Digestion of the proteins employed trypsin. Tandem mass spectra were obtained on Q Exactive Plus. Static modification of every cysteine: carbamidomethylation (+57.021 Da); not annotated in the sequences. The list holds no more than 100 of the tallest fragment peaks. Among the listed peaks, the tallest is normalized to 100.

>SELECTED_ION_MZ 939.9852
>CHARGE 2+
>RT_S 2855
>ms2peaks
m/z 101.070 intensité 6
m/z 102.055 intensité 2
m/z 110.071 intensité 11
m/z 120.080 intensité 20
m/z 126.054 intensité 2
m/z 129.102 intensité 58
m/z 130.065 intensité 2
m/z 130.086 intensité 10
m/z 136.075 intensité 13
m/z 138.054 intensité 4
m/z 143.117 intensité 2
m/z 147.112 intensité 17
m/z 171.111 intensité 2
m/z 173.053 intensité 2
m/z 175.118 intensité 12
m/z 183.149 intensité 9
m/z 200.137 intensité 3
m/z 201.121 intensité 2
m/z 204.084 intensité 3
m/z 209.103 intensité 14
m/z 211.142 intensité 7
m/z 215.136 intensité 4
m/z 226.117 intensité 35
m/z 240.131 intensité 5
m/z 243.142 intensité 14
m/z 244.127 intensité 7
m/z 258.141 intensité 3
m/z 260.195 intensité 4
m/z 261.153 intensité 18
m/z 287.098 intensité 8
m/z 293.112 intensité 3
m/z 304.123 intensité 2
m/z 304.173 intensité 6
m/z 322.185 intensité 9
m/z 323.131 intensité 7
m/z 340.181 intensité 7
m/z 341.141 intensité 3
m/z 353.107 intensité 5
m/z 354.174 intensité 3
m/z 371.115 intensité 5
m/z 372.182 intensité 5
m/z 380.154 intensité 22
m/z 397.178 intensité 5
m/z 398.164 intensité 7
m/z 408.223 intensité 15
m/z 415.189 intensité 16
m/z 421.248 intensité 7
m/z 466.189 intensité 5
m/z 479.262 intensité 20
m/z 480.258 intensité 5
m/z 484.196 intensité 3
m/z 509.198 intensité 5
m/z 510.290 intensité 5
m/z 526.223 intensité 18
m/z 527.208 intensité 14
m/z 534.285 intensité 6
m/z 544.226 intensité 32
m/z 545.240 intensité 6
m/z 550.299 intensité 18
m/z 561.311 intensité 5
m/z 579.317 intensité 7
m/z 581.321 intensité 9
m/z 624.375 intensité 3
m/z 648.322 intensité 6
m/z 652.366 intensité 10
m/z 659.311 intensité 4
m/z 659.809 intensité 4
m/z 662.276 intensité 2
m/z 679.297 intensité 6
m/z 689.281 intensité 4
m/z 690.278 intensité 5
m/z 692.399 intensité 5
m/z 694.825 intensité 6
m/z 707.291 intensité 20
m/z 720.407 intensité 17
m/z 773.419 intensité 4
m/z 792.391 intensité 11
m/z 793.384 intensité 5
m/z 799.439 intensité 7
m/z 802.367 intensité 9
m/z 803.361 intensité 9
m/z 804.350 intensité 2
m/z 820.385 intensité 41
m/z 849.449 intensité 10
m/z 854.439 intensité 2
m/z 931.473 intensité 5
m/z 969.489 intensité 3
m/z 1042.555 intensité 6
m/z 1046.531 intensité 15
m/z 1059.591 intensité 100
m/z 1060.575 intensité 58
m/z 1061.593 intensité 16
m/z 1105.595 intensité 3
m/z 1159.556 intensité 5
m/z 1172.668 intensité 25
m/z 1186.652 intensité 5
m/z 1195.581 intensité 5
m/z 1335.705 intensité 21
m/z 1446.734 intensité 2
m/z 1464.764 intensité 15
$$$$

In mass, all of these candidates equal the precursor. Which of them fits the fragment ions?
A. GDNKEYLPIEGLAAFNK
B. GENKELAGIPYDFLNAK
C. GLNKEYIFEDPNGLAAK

GDNKEYLPIEGLAAFNK (A). b and y ion matches: 18 for A, 1 for B and 2 for C.

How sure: very strong, 99%
Peaks accounted for: 147.112 is y1 | 261.153 is y2 | 408.223 is y3 | 479.262 is y4 | 550.299 is y5 | 720.407 is y7 | 849.449 is y8 | 1059.591 is y10 | 1172.668 is y11 | 1335.705 is y12 | 1464.764 is y13 | 173.053 is b2 | 287.098 is b3 | 415.189 is b4 | 544.226 is b5 | 707.291 is b6 | 820.385 is b7 | 1159.556 is b10 | 129.102 is y1-18 | 130.086 is y1-17 | 243.142 is y2-18 | 244.127 is y2-17 | 1042.555 is y10-17 | 397.178 is b4-18 | 398.164 is b4-17 | 526.223 is b5-18 | 527.208 is b5-17 | 689.281 is b6-18 | 690.278 is b6-17 | 802.367 is b7-18 | 803.361 is b7-17 | 679.297 is a6 | 931.473 is precursor-17^2 | 143.117 is GL-28 internal | 171.111 is GL internal | 183.149 is LP-28 internal | 211.142 is LP internal | 293.112 is EY internal | 510.290 is PIEGL internal | 102.055 is imm(E) | 120.080 is imm(F) | 136.075 is imm(Y)